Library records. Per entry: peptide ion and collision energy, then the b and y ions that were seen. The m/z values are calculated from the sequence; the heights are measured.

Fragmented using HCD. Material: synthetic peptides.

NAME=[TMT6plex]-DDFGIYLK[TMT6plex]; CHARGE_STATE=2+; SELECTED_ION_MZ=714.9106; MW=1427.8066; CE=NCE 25
Product m/z	rel_int	annotation
460.224	100.0	b2
969.597	89.0	y6
777.398	43.0	b5
652.423	42.0	y3
376.276	39.0	y1
345.197	32.0	b1
1053.545	27.0	b7
489.360	25.0	y2
822.529	25.0	y5
1084.624	25.0	y7
940.461	24.0	b6
607.292	21.0	b3
664.314	11.0	b4
765.507	7.0	y4

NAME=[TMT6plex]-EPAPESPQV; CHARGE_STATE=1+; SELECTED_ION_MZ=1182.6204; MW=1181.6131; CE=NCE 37
Product m/z	rel_int	annotation
359.213	100.0	b1
527.303	58.0	b3
343.198	54.0	y3
456.266	43.0	b2
753.398	25.0	b5
656.325	17.0	y6
430.230	16.0	y4
840.430	14.0	b6
246.145	8.0	y2
824.415	5.0	y8
624.355	3.0	b4
727.362	2.0	y7
1065.541	2.0	b8

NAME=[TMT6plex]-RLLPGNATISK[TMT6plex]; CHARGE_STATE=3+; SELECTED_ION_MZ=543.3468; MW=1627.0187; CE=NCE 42
Product m/z	rel_int	annotation
463.308	100.0	y2
440.782	41.0	b6++
576.392	37.0	y3
376.276	25.0	y1
677.440	20.0	y4
476.301	19.0	b7++
880.557	15.0	b6
526.824	14.0	b8++
386.271	8.0	b1
612.439	8.0	b3
748.477	8.0	y5
383.760	7.0	b5++
766.514	7.0	b5
193.639	6.0	b1++
1052.641	5.0	b8
250.181	4.0	b2++
306.723	4.0	b3++
355.250	4.0	b4++
499.355	4.0	b2
951.594	4.0	b7
583.366	2.0	b9++
862.520	2.0	y6
919.541	2.0	y7
1016.594	2.0	y8
626.882	1.0	b10++

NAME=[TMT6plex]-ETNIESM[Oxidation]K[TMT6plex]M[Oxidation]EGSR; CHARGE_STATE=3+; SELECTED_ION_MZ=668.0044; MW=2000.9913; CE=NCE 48
Product m/z	rel_int	annotation
574.303	100.0	b3
175.119	59.0	y1
359.213	59.0	b1
319.172	46.0	y3
460.260	40.0	b2
687.387	23.0	b4
816.430	22.0	b5
448.215	16.0	y4
903.462	11.0	b6
262.151	7.0	y2
842.420	1.0	b10++

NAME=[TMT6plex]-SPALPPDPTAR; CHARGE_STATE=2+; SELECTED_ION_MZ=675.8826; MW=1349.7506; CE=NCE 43
Product m/z	rel_int	annotation
444.257	100.0	y4
485.292	36.0	b3
317.202	25.0	b1
598.376	24.0	b4
175.119	18.0	y1
753.389	7.0	y7
1034.563	4.0	y10
246.156	3.0	y2
907.509	3.0	b7
656.336	2.0	y6

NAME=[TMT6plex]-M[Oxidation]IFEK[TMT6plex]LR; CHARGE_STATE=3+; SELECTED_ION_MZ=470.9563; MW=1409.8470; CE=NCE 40
Product m/z	rel_int	annotation
175.119	100.0	y1
517.832	31.0	y6++
323.234	28.0	y3++
461.290	13.0	y5++
377.206	12.0	b1
921.572	12.0	y5
490.290	9.0	b2
288.203	8.0	y2
387.755	6.0	y4++
774.503	5.0	y4
645.461	4.0	y3
562.333	3.0	b5++
637.358	2.0	b3

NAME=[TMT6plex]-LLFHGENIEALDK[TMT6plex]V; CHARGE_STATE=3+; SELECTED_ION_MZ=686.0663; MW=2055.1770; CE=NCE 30
Product m/z	rel_int	annotation
520.790	100.0	b7++
641.853	59.0	b9++
903.535	54.0	y6
577.332	51.0	b8++
774.492	49.0	y5
677.372	46.0	b10++
590.371	36.0	y3
703.455	34.0	y4
463.768	32.0	b6++
475.344	28.0	y2
603.407	20.0	b3
740.466	15.0	b4
399.247	14.0	b5++
370.736	11.0	b4++
1016.619	10.0	y7
1130.662	9.0	y8
791.427	7.0	b12++
733.914	6.0	b11++
456.338	5.0	b2
926.530	5.0	b6
1316.726	5.0	y10
1040.573	4.0	b7
797.487	3.0	b5
343.254	2.0	b1
727.396	2.0	y11++
1259.704	2.0	y9
1153.657	1.0	b8
1282.699	1.0	b9

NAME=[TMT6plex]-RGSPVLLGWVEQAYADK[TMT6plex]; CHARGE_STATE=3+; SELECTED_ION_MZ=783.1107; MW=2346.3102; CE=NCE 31
Product m/z	rel_int	annotation
376.276	100.0	y1
776.446	84.6	b12++
725.403	76.9	y4
712.417	69.2	b11++
811.964	69.2	b13++
562.340	53.9	y3
598.361	53.9	b9++
647.895	53.9	b10++
796.440	53.9	y5
1053.541	46.1	y7
981.530	38.5	y16++
491.303	30.8	y2
893.496	30.8	b14++
1009.636	30.8	b8
476.811	23.1	b7++
505.321	23.1	b8++
924.499	23.1	y6
839.530	15.4	b6
929.015	15.4	b15++
986.528	15.4	b16++
1152.610	15.4	y8
1195.715	15.4	b9
420.269	7.7	b6++
952.614	7.7	b7
1294.783	7.7	b10
1423.826	7.7	b11

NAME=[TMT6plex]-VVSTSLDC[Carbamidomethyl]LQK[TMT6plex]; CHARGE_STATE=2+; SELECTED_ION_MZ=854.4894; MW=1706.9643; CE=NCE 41
Product m/z	rel_int	annotation
329.239	100.0	b1
428.307	42.0	b2
376.276	40.0	y1
515.339	24.0	b3
504.334	23.0	y2
931.530	21.0	b7
777.449	18.0	y4
703.419	17.0	b5
616.387	14.0	b4
617.418	12.0	y3
892.476	7.0	y5
1092.592	6.0	y7
1091.560	5.0	b8
816.503	4.0	b6
1280.672	3.0	y9
1005.560	2.0	y6
1379.740	2.0	y10
1193.640	1.0	y8
1204.645	1.0	b9

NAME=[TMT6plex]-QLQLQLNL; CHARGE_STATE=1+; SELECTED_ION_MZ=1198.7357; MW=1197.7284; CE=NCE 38
Product m/z	rel_int	annotation
599.371	100.0	b3
358.229	87.0	b1
471.313	58.0	b2
712.456	36.0	b4
840.514	33.0	b5
953.598	4.0	b6
1067.641	2.0	b7
246.145	1.0	y2

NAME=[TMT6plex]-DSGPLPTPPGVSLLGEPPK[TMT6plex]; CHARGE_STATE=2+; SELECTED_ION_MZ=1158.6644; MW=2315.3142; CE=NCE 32
Product m/z	rel_int	annotation
570.381	100.0	y3
699.387	38.0	b5
897.488	34.0	b7
376.276	21.0	y1
710.424	15.0	y12++
1419.841	12.0	y12
756.445	10.0	y5
473.328	8.0	y2
345.197	7.0	b1
489.251	7.0	b3
432.229	5.0	b2
586.303	4.0	b4
1069.646	4.0	y8
1746.948	4.0	b16
1247.683	3.0	b11
1617.941	3.0	y14
796.440	2.0	b6
809.474	2.0	y14++
1322.788	2.0	y11
982.613	1.0	y7
1148.615	1.0	b10
1225.735	1.0	y10
1334.715	1.0	b12
1447.799	1.0	b13
1560.883	1.0	b14

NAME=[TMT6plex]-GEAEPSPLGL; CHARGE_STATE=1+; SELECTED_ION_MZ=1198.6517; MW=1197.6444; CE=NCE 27
Product m/z	rel_int	annotation
616.314	100.0	b4
800.399	41.0	b6
1010.536	22.0	b8
583.345	21.0	y6
399.260	12.0	y4
487.271	12.0	b3
1067.557	11.0	b9
416.234	10.0	b2
713.367	7.0	b5
486.292	2.0	y5
712.388	2.0	y7
783.425	2.0	y8
287.192	1.0	b1

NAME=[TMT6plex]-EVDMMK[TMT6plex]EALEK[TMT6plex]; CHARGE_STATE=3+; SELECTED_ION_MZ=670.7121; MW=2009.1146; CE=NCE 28
Product m/z	rel_int	annotation
719.414	100.0	y8++
573.308	61.0	b3
661.348	56.0	b7++
376.276	30.0	y1
696.867	27.0	b8++
689.440	23.0	y4
753.409	23.0	b9++
826.462	23.0	y10++
359.213	22.0	b1
596.827	15.0	b6++
817.930	15.0	b10++
505.318	14.0	y2
776.928	14.0	y9++
588.374	11.0	y6++
653.894	9.0	y7++
458.281	8.0	b2
835.389	5.0	b5

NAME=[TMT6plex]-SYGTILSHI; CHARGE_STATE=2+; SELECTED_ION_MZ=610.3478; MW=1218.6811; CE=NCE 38
Product m/z	rel_int	annotation
751.419	100.0	b5
638.335	90.0	b4
864.503	81.0	b6
269.161	80.0	y2
951.535	69.0	b7
356.193	26.0	y3
480.266	12.0	b2
317.202	11.0	b1
537.287	9.0	b3
469.277	6.0	y4
132.102	3.0	y1